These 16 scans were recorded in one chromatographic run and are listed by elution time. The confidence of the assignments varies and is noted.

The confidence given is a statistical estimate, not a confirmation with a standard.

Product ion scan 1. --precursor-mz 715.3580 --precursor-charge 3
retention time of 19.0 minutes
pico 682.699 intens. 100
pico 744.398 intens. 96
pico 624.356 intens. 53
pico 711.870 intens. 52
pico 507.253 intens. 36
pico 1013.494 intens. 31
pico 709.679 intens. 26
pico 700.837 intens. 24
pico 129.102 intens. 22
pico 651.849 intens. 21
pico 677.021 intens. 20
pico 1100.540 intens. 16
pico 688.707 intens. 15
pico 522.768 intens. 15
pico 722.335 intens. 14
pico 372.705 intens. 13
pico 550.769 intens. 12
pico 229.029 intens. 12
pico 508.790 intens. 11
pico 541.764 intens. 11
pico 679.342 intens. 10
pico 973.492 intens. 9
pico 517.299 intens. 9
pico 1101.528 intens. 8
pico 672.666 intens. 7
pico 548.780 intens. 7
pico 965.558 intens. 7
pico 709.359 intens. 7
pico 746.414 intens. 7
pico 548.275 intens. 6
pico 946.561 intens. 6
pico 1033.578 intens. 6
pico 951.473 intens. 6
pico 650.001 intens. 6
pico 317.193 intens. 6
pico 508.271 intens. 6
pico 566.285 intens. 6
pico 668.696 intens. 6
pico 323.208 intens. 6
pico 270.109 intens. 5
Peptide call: KAANRT[+79.9663]PPKSPGDPSKDRAA, 85%; something unlisted, 15%
Annotation:
internal-PGD	270.109
y3	317.193
internal-PPK	323.208
y7(2+)	372.705
y10(2+)	507.253
b10-98(2+)	517.299
b9(2+)	522.768
y11-18(2+)	541.764
y11(2+)	550.769
b10(2+)	566.285
b6-98	624.356
b13-98(2+)	651.849
parent-98(3+)	682.699
b13(2+)	700.837
parent-18(3+)	709.359
parent-17(3+)	709.679
y14(2+)	711.870
b6	722.335
y7	744.398
b9-98	946.561
y10	1013.494
b10-98	1033.578
y11	1100.540

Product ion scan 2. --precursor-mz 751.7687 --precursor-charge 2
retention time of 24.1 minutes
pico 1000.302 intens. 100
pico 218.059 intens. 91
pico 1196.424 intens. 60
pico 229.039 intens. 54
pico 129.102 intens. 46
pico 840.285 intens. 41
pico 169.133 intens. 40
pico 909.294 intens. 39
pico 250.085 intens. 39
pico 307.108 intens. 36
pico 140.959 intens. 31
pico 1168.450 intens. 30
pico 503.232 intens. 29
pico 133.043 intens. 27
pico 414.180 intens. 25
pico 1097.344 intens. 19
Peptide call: [+57.0215]-KSC[+57.0215]C[+57.0215]SC[+57.0215]C[+57.0215]PVGC[+57.0215]A, 25%; K[+57.0215]SC[+57.0215]C[+57.0215]SC[+57.0215]C[+57.0215]PVGC[+57.0215]A, 5%; something unlisted, 70%
Positional isomers that this scan does not fully resolve.
Annotation for the leading candidate:
imm C(cam)	133.043
internal-GC[+57.0215]	218.059
y2	250.085
y3	307.108
internal-C[+57.0215]PVG	414.180
y5	503.232
b6	840.285
b7	1000.302
b8	1097.344
b9	1196.424

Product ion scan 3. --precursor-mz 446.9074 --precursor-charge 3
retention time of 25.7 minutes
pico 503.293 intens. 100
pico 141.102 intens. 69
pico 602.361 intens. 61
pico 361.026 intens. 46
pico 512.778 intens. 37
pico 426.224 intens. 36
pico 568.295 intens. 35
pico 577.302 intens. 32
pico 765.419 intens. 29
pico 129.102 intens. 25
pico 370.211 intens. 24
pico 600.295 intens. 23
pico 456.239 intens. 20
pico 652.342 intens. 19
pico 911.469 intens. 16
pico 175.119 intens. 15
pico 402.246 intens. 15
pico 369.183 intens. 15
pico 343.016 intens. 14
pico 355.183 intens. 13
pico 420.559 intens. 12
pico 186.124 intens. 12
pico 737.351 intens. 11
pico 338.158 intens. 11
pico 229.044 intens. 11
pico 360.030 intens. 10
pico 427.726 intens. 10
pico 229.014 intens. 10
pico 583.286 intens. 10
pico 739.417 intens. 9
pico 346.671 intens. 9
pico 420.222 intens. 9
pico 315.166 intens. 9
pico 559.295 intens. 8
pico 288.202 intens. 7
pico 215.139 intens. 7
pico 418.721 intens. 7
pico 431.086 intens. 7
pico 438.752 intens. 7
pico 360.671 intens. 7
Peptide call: K[+57.0215]ELGDHVTNLR, 50%; [+57.0215]-KELGDHVTNLR, 40%; something unlisted, 10%
Positional isomers that this scan does not fully resolve.
Annotation for the leading candidate:
y1	175.119
y2	288.202
b2	315.166
b6-17(2+)	360.671
b6(2+)	369.183
y6(2+)	370.211
y3	402.246
b7(2+)	418.721
y7(2+)	427.726
y8(2+)	456.239
y4	503.293
y9(2+)	512.778
y10-18(2+)	568.295
y10(2+)	577.302
b5	600.295
y5	602.361
b6	737.351
y6	739.417
y8	911.469

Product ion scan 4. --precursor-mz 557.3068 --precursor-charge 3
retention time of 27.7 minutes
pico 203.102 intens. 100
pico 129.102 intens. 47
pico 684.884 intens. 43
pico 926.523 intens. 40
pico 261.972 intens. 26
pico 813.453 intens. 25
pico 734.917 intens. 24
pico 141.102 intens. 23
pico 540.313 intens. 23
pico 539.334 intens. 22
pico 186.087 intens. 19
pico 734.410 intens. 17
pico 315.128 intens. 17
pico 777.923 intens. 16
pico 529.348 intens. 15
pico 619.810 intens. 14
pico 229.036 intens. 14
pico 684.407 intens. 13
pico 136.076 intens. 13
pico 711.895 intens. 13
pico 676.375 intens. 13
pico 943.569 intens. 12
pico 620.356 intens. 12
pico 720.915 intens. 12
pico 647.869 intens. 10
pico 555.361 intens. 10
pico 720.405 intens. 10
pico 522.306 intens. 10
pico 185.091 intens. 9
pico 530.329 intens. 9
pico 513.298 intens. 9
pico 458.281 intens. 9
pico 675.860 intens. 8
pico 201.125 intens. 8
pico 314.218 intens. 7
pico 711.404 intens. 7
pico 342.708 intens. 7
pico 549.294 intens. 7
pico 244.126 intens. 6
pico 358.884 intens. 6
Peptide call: KK[+57.0215]QIEELKGQEVSP, 70%; something unlisted, 30%
Annotation:
y2-18	185.091
internal-GQ	186.087
y2	203.102
b2	314.218
internal-GQE	315.128
b5(2+)	342.708
b4	555.361
b10(2+)	620.356
b11-18(2+)	675.860
b11-17(2+)	676.375
b5	684.407
b11(2+)	684.884
b12(2+)	734.410
b12(2+) M+1	734.917
b13(2+)	777.923
b6	813.453
b7	926.523

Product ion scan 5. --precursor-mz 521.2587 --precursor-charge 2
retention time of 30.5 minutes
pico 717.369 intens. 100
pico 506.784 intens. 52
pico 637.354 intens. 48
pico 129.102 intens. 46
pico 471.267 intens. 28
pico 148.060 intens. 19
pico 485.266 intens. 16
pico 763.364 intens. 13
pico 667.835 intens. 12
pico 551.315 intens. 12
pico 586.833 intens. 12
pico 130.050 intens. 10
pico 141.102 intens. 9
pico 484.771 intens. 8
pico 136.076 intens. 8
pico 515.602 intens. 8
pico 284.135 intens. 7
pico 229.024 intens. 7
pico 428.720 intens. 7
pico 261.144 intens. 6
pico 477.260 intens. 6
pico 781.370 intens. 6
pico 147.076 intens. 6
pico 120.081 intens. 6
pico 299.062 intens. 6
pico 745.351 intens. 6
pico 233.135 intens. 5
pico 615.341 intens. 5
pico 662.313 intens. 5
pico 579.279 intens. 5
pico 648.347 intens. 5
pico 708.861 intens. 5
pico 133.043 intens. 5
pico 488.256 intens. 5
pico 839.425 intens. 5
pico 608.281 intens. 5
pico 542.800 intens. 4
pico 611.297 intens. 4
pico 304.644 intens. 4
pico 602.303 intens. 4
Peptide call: KTYE[+57.0215]TTLE, 35%; something unlisted, 65%
Annotation:
y1-18	130.050
imm Y	136.076
y1	148.060
y2	261.144
b4	579.279
b5-18	662.313
b6-18	763.364
b6	781.370

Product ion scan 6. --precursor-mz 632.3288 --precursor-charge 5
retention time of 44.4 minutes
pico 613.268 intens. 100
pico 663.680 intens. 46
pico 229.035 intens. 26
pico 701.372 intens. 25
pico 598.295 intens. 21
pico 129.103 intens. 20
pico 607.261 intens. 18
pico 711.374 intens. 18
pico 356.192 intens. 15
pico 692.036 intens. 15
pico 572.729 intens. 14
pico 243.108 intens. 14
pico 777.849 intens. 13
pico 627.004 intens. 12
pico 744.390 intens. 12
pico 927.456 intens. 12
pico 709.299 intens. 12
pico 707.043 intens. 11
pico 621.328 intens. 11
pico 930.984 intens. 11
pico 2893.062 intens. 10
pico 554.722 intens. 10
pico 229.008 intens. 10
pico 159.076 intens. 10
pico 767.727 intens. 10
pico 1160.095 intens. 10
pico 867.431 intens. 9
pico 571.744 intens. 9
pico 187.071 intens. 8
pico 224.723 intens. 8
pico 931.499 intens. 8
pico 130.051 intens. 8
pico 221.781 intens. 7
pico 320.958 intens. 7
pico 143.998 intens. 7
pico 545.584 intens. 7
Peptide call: KQLQQQREEKEQHGLQLQSEINQLHS at M+1, 90%
Annotation:
y2	243.108
y3	356.192
y5	598.295
b16(3+)	663.680
b17(3+)	701.372
y6	711.374
y8	927.456
b15(2+)	930.984

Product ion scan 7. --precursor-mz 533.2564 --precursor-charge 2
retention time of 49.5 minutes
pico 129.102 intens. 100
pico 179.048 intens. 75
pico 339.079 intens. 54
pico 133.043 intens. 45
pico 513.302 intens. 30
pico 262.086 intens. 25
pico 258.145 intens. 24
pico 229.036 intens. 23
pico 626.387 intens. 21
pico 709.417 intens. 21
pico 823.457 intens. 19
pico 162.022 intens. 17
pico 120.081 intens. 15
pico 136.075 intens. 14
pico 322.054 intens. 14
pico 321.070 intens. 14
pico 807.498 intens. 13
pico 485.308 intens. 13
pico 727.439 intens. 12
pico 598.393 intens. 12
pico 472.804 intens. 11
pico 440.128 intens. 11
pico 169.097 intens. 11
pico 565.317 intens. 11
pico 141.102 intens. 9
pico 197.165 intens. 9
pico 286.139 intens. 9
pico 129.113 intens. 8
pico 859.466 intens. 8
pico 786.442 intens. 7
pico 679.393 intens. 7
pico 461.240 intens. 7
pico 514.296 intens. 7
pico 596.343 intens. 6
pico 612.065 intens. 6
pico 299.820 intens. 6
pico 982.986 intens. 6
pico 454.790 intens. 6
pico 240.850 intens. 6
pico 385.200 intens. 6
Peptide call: KVDGLLTC[+57.0215]C[+57.0215], 99%
Annotation:
imm C(cam)	133.043
y1	179.048
internal-DGL	286.139
y2-18	321.070
y2	339.079
y3	440.128
a5	485.308
b5	513.302
a6	598.393
b6	626.387
b7-18	709.417
b7	727.439

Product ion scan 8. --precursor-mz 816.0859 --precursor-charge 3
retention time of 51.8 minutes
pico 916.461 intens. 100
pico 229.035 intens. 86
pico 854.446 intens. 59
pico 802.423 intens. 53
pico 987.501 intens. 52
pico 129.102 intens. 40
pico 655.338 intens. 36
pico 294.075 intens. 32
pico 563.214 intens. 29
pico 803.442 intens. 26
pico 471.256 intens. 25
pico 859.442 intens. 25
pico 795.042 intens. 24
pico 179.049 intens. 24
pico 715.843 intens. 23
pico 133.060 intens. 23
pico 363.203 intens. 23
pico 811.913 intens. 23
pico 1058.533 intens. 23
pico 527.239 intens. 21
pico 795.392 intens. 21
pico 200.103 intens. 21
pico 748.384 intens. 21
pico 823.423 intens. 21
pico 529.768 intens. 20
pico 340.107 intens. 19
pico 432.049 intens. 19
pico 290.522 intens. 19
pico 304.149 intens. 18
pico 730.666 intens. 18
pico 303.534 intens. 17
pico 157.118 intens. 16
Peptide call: AQKPSQDVPPPATAAAGGPPHPQLN, 90%
Annotation:
y1	133.060
b2	200.103
internal-PPPA	363.203
y4	471.256
y11(2+)	529.768
y16(2+)	748.384
y7	802.423
y8	859.442
y9	916.461
y10	987.501
y11	1058.533

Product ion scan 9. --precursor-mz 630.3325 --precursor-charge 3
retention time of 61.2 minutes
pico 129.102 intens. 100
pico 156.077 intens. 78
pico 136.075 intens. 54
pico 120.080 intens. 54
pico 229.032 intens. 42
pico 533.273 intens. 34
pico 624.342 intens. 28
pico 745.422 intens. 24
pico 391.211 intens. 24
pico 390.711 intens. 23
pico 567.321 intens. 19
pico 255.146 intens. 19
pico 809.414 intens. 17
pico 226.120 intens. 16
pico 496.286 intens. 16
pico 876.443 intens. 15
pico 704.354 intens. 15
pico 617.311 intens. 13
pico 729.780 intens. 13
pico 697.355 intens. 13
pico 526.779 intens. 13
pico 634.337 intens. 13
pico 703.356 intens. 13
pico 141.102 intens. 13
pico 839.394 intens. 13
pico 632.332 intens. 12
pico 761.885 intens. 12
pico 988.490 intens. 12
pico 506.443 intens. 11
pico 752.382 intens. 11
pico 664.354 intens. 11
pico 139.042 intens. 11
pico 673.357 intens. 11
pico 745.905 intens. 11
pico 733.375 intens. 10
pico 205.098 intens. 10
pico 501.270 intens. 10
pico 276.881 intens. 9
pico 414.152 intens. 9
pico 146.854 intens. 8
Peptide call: KNFGPKGFGFGQGAGALVH, 90%
Annotation:
imm F	120.080
y1	156.077
b2-17	226.120
y2	255.146
y5	496.286
y6	567.321
y7	624.342
internal-PKGFGF	634.337
y14(2+)	673.357
b14(2+)	697.355
b16-18(2+)	752.382
y9	809.414

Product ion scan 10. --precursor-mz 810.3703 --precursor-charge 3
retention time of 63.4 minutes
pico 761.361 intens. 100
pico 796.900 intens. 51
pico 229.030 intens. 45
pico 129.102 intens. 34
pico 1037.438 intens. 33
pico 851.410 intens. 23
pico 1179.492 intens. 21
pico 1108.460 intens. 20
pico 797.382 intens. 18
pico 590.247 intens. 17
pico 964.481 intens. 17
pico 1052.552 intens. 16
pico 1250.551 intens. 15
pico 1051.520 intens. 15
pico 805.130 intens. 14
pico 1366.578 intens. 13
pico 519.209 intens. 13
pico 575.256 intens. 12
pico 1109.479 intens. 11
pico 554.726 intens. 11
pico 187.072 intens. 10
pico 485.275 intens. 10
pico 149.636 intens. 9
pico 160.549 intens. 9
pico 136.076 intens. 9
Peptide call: GKYEGSGEDGGAAAQSLYIANHAY, 55%; KYEGSGED[+57.0215]GGAAAQSLYIANHAY, 10%; KYEGSGE[+57.0215]DGGAAAQSLYIANHAY, 10%; KYE[+57.0215]GSGEDGGAAAQSLYIANHAY, 10%; something unlisted, 15%
Annotation for the leading candidate:
imm Y	136.076
b11(2+)	519.209
b12(2+)	554.726
y5	575.256
b13(2+)	590.247
y7	851.410
y8	964.481
y9	1051.520
b12	1108.460
b13	1179.492
b14	1250.551

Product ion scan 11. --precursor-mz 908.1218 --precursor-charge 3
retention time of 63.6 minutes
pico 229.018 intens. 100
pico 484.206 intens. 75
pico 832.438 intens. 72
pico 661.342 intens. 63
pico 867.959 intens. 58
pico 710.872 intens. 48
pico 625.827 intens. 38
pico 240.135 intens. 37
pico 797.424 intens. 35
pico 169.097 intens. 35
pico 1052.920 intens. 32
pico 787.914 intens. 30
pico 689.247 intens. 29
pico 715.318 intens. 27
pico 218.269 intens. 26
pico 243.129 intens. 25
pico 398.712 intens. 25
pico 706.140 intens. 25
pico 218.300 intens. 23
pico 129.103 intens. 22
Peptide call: KEEPK[+57.0215]QADVPAAVTAAAATTPAAEDAAA, 10%; KEEPKQAD[+57.0215]VPAAVTAAAATTPAAEDAAA, 5%; [+57.0215]-KEEPKQADVPAAVTAAAATTPAAEDAAA, 5%; KEE[+57.0215]PKQADVPAAVTAAAATTPAAEDAAA, 5%; something unlisted, 75%
Positional isomers that this scan does not fully resolve.
Annotation for the leading candidate:
internal-PA	169.097
b2-18	240.135
internal-PAAED	484.206
b11(2+)	625.827
b12(2+)	661.342
b13(2+)	710.872
y8	715.318
b15-18(2+)	787.914
b6	797.424
b16(2+)	832.438
b17(2+)	867.959

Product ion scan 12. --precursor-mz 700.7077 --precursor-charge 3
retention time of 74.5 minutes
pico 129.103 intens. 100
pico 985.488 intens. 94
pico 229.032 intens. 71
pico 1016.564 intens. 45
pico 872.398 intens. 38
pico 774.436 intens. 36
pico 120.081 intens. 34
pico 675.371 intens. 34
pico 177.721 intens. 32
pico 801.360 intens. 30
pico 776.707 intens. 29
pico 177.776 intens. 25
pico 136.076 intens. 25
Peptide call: KEEVGEEAIVELVEN[+0.9840]GKKV, 70%; something unlisted, 30%
Annotation:
y6	675.371
y7	774.436
b7	801.360
b8	872.398
b9	985.488
y9	1016.564

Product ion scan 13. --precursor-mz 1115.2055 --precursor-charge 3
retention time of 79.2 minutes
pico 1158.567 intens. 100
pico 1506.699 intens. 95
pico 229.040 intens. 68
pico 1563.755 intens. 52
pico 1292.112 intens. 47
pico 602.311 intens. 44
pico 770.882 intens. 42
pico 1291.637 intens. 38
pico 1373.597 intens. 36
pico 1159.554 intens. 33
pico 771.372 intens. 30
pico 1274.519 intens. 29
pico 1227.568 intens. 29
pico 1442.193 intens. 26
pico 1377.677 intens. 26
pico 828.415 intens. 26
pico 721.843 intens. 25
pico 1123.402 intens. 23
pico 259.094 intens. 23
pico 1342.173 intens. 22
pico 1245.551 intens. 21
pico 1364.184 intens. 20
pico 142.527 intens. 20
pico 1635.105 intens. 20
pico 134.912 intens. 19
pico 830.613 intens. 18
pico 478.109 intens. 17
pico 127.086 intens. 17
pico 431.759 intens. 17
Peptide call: KAATTEPETTQPEGVVVN[+0.9840]GREEEQTAEEILS, 70%; KAATTEPETTQ[+0.9840]PEGVVVNGREEEQTAEEILS, 10%; something unlisted, 20%
Positional isomers that this scan does not fully resolve.
Annotation for the leading candidate:
b3-18(2+)	127.086
internal-EE	259.094
b6	602.311
b15(2+)	770.882
b8	828.415
b11	1158.567
b23(2+)	1227.568
b24(2+)	1291.637
b26(2+)	1377.677
b27(2+)	1442.193
b28(2+)	1506.699
y29-18(2+)	1563.755

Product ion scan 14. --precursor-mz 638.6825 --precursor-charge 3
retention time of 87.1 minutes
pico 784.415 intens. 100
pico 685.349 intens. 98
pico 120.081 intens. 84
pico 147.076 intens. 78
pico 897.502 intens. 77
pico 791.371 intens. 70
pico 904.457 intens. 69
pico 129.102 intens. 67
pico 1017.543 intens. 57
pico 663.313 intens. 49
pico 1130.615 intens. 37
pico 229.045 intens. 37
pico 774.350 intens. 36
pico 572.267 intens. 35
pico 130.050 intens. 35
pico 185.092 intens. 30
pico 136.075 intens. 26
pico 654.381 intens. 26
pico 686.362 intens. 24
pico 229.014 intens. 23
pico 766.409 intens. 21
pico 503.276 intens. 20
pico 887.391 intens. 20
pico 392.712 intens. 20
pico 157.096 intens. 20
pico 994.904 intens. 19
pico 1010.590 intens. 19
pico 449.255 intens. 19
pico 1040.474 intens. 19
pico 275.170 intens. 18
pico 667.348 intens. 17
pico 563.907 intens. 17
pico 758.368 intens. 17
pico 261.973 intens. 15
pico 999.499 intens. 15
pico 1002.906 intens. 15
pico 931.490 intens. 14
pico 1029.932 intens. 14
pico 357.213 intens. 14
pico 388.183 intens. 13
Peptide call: KSD[+57.0215]PSIVLLLQC[+57.0215]DIQK, 50%; [+57.0215]-KSDPSIVLLLQC[+57.0215]DIQK, 15%; K[+57.0215]SDPSIVLLLQC[+57.0215]DIQK, 10%; something unlisted, 25%
Positional isomers that this scan does not fully resolve.
Annotation for the leading candidate:
y1-18	129.102
internal-PS-28	157.096
internal-PS	185.092
y2	275.170
b3	388.183
b7(2+)	392.712
b8(2+)	449.255
y4	503.276
b5	572.267
y5	663.313
b6-18	667.348
b6	685.349
b7-18	766.409
y6-17	774.350
b7	784.415
y6	791.371
b8	897.502
y7	904.457
b9	1010.590
y8	1017.543
y9	1130.615

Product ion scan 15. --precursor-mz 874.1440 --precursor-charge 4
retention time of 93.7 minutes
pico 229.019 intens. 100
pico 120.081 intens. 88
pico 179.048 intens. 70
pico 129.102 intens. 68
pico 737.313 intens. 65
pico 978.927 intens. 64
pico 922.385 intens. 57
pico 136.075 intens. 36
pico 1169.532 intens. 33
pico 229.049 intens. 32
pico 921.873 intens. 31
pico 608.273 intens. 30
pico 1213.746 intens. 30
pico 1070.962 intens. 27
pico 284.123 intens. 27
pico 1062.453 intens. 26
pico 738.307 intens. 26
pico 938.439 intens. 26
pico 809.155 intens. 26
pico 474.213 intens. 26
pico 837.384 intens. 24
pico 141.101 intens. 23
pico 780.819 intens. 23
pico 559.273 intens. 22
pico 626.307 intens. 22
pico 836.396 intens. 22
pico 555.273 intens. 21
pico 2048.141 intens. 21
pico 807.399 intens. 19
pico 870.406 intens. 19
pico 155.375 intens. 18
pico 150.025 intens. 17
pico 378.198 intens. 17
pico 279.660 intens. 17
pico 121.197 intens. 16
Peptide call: KSHC[+57.0215]IAEVEN[+0.9840]DEM[+15.9949]PADLPSLAADFVESKDVC[+57.0215], 80%; something unlisted, 20%
Annotation:
imm F	120.081
y1	179.048
internal-PAD	284.123
y5	608.273
b5	626.307
y6	737.313
b13(2+)	780.819
y7	836.396
b16(2+)	922.385
b17(2+)	978.927
b19-17(2+)	1062.453
b19(2+)	1070.962
b10	1169.532

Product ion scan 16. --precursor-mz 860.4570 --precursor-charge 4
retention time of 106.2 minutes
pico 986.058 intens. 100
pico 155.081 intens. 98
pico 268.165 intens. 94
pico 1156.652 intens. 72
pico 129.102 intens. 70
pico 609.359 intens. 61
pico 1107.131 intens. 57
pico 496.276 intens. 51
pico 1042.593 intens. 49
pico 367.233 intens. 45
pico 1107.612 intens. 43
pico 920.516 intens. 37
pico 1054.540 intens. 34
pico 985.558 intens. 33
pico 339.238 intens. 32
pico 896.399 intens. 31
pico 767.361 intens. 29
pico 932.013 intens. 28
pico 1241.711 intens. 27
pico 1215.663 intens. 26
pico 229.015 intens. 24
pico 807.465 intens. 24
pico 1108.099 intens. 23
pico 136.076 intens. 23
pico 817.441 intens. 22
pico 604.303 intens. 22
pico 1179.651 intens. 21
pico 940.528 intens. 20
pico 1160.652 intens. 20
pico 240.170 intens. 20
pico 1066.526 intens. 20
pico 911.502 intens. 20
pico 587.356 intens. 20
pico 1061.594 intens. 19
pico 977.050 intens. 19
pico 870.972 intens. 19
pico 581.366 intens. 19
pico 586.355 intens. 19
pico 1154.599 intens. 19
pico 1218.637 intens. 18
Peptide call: KPVVYSNTIQSLAAIVRAMDTLGIEYGDKER at M+1, 75%; KPVVYSN[+0.9840]TIQSLAAIVRAMDTLGIEYGDKER, 10%; something unlisted, 15%
Either deamidation, or the instrument picked a heavier isotope.
Annotation for the leading candidate:
imm Y	136.076
b5	587.356
y5	604.303
y6	767.361
y7	896.399
y19(2+)	1054.540
y9	1066.526
y21(2+)	1154.599
y22(2+)	1218.637

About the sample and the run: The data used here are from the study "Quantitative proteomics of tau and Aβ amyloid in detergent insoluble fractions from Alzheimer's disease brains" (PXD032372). The origin of the sample is Homo sapiens. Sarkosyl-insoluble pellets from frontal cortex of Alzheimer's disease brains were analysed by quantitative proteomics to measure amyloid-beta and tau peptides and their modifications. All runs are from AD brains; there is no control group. Sample conditions: material: frontal cortex; clinical group: Alzheimer's disease. Digested with Lys-N. The spectra come from Orbitrap Eclipse, and fragmentation was by HCD.